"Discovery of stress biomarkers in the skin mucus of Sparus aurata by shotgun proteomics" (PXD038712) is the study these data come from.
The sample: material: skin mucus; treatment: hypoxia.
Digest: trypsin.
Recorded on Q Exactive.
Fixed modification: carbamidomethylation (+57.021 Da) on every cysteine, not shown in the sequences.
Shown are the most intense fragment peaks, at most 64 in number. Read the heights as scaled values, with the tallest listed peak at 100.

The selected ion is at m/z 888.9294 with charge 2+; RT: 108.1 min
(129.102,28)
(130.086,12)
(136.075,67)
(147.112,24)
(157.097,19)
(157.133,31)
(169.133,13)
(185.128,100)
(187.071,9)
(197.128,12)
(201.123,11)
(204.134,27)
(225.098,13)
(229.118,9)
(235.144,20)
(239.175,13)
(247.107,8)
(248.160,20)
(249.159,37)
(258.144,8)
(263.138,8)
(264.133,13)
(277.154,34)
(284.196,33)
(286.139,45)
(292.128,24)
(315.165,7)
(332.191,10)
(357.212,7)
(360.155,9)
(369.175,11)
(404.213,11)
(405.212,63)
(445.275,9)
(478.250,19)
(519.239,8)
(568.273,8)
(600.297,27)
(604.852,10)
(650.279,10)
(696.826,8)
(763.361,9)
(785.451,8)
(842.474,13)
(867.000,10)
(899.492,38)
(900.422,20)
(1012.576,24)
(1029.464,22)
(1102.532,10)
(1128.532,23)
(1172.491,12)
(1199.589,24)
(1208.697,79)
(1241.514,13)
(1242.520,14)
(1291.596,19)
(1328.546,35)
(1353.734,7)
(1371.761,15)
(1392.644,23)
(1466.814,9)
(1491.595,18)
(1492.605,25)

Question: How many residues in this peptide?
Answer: 16 residues.

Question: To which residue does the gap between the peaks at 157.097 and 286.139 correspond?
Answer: Gap 129.042: glutamate (E), residue mass 129.043.

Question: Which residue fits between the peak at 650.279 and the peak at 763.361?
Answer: Observed 113.082, residue mass 113.084, matched to leucine or isoleucine (L/I).

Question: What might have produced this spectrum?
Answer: VGEVTYVEHLMDAEGK, probability 99%

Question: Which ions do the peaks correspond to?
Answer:
129.102 a2+
130.086 y1-NH3+
136.075 immonium Y
147.112 y1+
157.097 b2+
204.134 y2+
258.144 a3+
286.139 b3+
315.165 y3-H2O+
360.155 internal LMD
404.213 y4+
519.239 y5+
650.279 y6+
696.826 y12++
763.361 y7+
900.422 y8+
1029.464 y9+
1128.532 y10+
1291.596 y11+
1392.644 y12+

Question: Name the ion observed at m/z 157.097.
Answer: The annotation at m/z 157.097 is b2+, which stands for the first 2 residues (VG), charge 1+.

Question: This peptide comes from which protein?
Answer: Heterogeneous nuclear ribonucleoprotein M (HNRNPM, A0A671YYM3), residues 95 to 110.

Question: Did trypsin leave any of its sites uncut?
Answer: None.